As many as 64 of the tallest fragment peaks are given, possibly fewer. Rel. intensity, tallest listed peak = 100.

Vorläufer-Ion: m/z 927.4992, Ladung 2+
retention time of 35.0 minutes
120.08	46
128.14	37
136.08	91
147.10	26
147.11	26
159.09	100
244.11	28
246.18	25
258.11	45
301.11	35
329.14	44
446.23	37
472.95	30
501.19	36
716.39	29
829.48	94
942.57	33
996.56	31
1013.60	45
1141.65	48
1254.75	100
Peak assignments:
ion	m/z
y1	147.11
y2	246.18
internal QE	258.11
b3	301.11
internal QEA	329.14
b5	501.19
y6	716.39
y7	829.48
y8	942.57
y9	1013.60
y10	1141.65
y11	1254.75
Candidates, best first:
- GDQEAVLQAILNNLEVK	99%
Modified residues: none; Chemical formula: C80H136N22O28; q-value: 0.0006; Species: Homo sapiens; Precursor neutral mass: 1852.984 Da; Residues whose order the peaks leave open: G1-Q3, E4-A5, N12-E15

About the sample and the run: The specimen is from Homo sapiens. Peptides were produced with trypsin as the protease. Measured on Q Exactive HF.